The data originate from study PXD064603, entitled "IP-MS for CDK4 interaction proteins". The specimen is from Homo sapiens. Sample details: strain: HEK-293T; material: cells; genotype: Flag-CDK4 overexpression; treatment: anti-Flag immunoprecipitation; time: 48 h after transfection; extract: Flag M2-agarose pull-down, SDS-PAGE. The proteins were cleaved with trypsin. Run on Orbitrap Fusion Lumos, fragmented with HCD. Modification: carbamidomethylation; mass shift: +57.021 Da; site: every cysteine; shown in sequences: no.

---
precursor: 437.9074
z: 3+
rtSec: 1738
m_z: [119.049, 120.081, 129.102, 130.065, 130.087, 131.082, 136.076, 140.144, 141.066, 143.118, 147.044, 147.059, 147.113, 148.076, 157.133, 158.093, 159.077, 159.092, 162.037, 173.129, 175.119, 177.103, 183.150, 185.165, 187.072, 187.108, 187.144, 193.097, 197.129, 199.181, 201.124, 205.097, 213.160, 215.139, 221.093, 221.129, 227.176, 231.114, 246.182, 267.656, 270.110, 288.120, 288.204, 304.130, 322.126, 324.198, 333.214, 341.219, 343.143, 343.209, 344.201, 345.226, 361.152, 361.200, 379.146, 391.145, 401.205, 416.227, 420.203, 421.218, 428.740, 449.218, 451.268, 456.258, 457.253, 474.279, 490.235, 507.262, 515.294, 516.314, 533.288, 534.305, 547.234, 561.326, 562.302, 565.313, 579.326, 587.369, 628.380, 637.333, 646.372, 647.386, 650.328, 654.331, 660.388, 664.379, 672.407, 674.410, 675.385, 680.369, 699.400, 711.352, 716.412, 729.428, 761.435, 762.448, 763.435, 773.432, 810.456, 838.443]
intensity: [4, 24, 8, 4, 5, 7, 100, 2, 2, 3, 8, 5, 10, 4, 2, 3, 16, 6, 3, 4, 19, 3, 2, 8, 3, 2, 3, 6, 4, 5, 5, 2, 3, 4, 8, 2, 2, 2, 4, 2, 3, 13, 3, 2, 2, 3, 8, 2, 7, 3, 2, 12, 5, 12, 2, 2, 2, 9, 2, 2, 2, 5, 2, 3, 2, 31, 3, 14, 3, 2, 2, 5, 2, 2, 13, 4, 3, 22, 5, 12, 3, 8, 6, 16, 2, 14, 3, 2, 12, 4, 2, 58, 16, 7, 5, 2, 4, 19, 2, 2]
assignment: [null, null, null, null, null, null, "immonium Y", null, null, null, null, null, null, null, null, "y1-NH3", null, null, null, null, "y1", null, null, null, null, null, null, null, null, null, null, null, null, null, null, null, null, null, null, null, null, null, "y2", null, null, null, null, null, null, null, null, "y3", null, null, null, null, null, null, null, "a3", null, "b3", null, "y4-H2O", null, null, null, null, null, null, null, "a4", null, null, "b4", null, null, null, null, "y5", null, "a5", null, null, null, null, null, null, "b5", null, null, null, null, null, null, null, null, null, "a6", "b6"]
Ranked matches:
1. YRELLYEGLR (prob. 0.99)
Mods: none; Calculated mass: 1310.6983 Da; Precursor error: +1.6 ppm; Matched intensity: 28%; Cleavages seen: 7 of 9; Taxon: Homo sapiens; Neutral mass: 1310.700 Da; Order not shown by the fragments: Y1-E3